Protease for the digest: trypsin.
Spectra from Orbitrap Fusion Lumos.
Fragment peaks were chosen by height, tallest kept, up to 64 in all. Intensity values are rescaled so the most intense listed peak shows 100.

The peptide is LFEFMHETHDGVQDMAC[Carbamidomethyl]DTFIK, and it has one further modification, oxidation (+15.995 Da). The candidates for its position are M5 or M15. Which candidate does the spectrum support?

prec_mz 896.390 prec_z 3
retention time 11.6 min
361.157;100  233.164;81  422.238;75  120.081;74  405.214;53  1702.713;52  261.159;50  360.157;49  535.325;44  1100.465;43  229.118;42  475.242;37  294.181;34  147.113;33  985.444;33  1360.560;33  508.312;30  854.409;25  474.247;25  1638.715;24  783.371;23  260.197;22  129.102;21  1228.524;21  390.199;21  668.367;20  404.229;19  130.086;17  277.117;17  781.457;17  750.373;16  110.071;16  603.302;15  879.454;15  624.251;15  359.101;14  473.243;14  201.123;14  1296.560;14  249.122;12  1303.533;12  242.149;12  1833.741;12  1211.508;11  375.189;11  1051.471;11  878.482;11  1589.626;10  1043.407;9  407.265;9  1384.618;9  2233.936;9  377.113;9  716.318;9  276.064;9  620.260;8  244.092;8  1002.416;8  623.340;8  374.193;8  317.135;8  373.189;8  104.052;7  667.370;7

It sits on M5: LFEFM[Oxidation]HETHDGVQDMAC[Carbamidomethyl]DTFIK. The observation of y8 at 985.444, y9 at 1100.465 and b14 at 1702.713 is consistent with M5 and inconsistent with M15.

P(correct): 99%
Peak identities:
| m/z | ion |
|---|---|
| 147.113 | y1 +K |
| 260.197 | y2 +I |
| 407.265 | y3 +F |
| 508.312 | y4 +T |
| 623.340 | y5 +D |
| 783.371 | y6 +C[Carbamidomethyl] |
| 854.409 | y7 +A |
| 985.444 | y8 +M |
| 1100.465 | y9 +D |
| 1228.524 | y10 +Q |
| 1384.618 | y12 +GV |
| 1002.416 | y17^2 |
| 261.159 | b2 +LF |
| 390.199 | b3 +E |
| 1051.471 | b8 |
| 1303.533 | b10 +HD |
| 1360.560 | b11 +G |
| 1702.713 | b14 +VQD |
| 1833.741 | b15 +M |
| 129.102 | y1-H2O |
| 130.086 | y1-NH3 |
| 1211.508 | y10-NH3 |
| 1296.560 | b11-CH4SO |
| 1638.715 | b14-CH4SO |
| 233.164 | a2 |
| 244.092 | int. QD |
| 249.122 | int. TF |
| 276.064 | int. C[Carbamidomethyl]D |
| 277.117 | int. FE |
| 359.101 | int. C[Carbamidomethyl]DT-H2O |
| 377.113 | int. C[Carbamidomethyl]DT |
| 104.052 | M immonium |
| 110.071 | H immonium |
| 120.081 | F immonium |